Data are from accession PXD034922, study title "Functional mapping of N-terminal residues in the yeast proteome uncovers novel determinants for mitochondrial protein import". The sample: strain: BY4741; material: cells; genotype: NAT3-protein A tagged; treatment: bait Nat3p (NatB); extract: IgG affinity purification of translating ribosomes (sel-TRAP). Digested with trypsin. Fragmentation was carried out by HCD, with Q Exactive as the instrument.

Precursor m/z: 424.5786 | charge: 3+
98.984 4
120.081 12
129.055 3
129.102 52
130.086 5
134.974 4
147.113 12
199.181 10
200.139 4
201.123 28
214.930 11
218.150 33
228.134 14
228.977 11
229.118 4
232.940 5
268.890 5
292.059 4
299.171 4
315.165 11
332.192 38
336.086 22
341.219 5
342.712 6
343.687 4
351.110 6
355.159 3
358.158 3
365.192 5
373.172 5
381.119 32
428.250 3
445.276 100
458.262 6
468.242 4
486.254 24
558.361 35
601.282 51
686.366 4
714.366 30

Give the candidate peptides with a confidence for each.
DLKEDIILNAK
Confidence in the match: confident

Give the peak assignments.
129.102 (y1-H2O); 130.086 (y1-NH3); 147.113 (y1); 200.139 (y2-H2O); 201.123 (a2); 218.150 (y2); 228.134 (internal LN); 229.118 (b2); 299.171 (internal LNA); 315.165 (y3-NH3); 332.192 (y3); 341.219 (internal ILN); 355.159 (internal KED-H2O); 358.158 (internal EDI); 373.172 (internal KED); 428.250 (y4-NH3); 445.276 (y4); 458.262 (y8^2); 468.242 (b4-H2O); 486.254 (b4); 558.361 (y5); 601.282 (b5); 714.366 (b6)

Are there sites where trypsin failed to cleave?
1, after K3.